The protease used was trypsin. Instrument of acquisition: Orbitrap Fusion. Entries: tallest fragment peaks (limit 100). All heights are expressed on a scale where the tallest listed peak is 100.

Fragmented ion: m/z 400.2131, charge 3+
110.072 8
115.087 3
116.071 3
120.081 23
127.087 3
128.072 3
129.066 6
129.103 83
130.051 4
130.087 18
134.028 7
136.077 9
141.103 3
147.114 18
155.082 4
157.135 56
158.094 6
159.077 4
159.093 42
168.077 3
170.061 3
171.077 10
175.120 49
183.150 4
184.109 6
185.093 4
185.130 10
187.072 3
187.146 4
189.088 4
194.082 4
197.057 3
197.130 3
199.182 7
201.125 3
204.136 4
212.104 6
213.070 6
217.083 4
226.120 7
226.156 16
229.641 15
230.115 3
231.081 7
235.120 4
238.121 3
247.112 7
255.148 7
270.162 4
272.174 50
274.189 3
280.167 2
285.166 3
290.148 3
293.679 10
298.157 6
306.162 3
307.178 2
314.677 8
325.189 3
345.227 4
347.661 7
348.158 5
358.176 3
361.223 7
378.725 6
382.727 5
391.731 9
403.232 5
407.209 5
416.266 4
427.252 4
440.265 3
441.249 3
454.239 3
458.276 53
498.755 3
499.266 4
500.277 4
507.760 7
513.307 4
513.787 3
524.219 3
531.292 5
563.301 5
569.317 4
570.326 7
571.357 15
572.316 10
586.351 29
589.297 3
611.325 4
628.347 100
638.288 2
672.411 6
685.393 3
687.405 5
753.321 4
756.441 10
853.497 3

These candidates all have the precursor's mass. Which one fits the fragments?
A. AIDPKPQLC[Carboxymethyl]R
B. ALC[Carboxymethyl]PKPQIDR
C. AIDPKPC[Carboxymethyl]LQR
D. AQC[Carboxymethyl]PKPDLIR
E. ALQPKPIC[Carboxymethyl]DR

B, ALC[Carboxymethyl]PKPQIDR.

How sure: 99%
Peaks accounted for:
y1: 175.120
y2: 290.148
y3: 403.232
y4: 531.292
y5: 628.347
y5++: 314.677
y6: 756.441
y6++: 378.725
y7: 853.497
y7++: 427.252
y8++: 507.760
b2: 185.130
y1-NH3: 158.094
y5-NH3: 611.325
y5-NH3++: 306.162
y8-H2O++: 498.755
a2: 157.135